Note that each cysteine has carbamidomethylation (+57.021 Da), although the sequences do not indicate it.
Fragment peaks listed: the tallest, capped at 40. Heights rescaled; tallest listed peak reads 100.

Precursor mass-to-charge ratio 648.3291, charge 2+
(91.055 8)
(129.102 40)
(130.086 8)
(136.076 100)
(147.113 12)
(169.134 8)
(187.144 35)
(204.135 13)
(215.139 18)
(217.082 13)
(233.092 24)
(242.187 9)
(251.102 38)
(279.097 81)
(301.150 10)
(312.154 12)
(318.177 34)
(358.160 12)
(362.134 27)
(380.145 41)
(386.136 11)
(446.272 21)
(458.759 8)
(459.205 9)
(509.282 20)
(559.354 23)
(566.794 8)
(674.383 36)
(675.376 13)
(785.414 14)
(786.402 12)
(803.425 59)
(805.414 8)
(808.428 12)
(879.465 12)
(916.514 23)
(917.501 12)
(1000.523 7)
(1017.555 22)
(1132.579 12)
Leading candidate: YDTLEDLKNGK
ID confidence: high, 99%
Chemical formula: C56H90N14O21 | Theoretical neutral mass: 1294.6405 Da | Error: +2.4 ppm | Explained intensity: 85% | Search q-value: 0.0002 | From protein: NmrA-like domain-containing protein (BJF96_g10301, A0AA44W7I1) | Protein positions: 233-243 | Neutral mass: 1294.644 Da | Order not shown by the fragments: none
Ions assigned:
(91.055 8) <?>
(129.102 40) <y1-18>
(130.086 8) <y1-17>
(136.076 100) <Imm-Y>
(147.113 12) <y1>
(169.134 8) <?>
(187.144 35) <internal TL-28>
(204.135 13) <y2>
(215.139 18) <internal TL>
(217.082 13) <internal DT>
(233.092 24) <?>
(242.187 9) <internal LK>
(251.102 38) <a2>
(279.097 81) <b2>
(301.150 10) <y3-17>
(312.154 12) <?>
(318.177 34) <y3>
(358.160 12) <internal LED>
(362.134 27) <b3-18>
(380.145 41) <b3>
(386.136 11) <?>
(446.272 21) <y4>
(458.759 8) <y8^2>
(459.205 9) <?>
(509.282 20) <y9^2>
(559.354 23) <y5>
(566.794 8) <y10^2>
(674.383 36) <y6>
(675.376 13) <?>
(785.414 14) <y7-18>
(786.402 12) <y7-17>
(803.425 59) <y7>
(805.414 8) <?>
(808.428 12) <?>
(879.465 12) <?>
(916.514 23) <y8>
(917.501 12) <?>
(1000.523 7) <y9-17>
(1017.555 22) <y9>
(1132.579 12) <y10>

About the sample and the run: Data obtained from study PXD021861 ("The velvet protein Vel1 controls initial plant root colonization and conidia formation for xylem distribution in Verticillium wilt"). In terms of species, the sample is from Verticillium dahliae JR2. Recorded for this sample: strain: JR2; material: vegetative mycelium; medium: potato dextrose medium; time: 72 h growth; extract: GFP-Trap affinity pull-down eluate. The sample was digested using trypsin. Fragmentation by HCD; spectra measured on Q Exactive HF.